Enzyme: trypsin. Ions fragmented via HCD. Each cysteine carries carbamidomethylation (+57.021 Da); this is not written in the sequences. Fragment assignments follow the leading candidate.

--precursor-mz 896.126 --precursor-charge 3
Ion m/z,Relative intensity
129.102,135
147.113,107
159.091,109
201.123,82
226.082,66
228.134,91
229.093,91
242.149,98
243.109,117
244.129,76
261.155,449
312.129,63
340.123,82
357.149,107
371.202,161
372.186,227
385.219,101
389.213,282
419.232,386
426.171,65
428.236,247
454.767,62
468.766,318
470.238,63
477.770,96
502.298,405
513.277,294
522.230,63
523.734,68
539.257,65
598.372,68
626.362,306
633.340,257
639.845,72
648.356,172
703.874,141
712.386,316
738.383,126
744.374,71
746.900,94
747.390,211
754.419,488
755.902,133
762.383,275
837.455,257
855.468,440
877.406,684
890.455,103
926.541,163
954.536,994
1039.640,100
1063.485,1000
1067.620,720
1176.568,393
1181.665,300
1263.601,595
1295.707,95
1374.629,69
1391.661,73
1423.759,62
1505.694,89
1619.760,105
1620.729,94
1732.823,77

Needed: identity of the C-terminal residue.
Lysine (K)

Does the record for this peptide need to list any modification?
No, there is none to report.

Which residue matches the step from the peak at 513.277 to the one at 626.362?
Measured gap 113.085 versus residue mass 113.084: a match to leucine or isoleucine (L/I).

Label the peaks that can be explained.
y1-H2O	129.102
y1	147.113
W immonium	159.091
TV internal	201.123
VQ internal	228.134
NN internal	229.093
QL internal	242.149
NQ internal	243.109
y2-NH3	244.129
y2	261.155
NNQ internal	357.149
y3-H2O	371.202
y3-NH3	372.186
b3	385.219
y3	389.213
b7-H2O++	419.232
b7++	428.236
b8-H2O++	468.766
INNQ internal	470.238
b8++	477.770
y4	502.298
b4	513.277
y8-NH3++	523.734
b5	626.362
y5	633.340
b11-NH3++	639.845
b11++	648.356
b12-NH3++	703.874
b12++	712.386
y6-H2O	744.374
b13-H2O++	746.900
b13-NH3++	747.390
b6	754.419
b13++	755.902
y6	762.383
b7-H2O	837.455
b7	855.468
y7	877.406
precursor-NH3+++	890.455
a8	926.541
b8	954.536
y8	1063.485
b9	1067.620
y9	1176.568
b10	1181.665
y10	1263.601
b11	1295.707
y11-NH3	1374.629
y11	1391.661
b12	1423.759
y12	1505.694
y13	1619.760
y14	1732.823

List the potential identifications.
REVQLQTVINNQSLWDEMLQNK
ID confidence: 0.99
Competing matches: none

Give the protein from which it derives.
Thioredoxin domain-containing protein 3 (NME8, Q8N427), residues 6 to 27.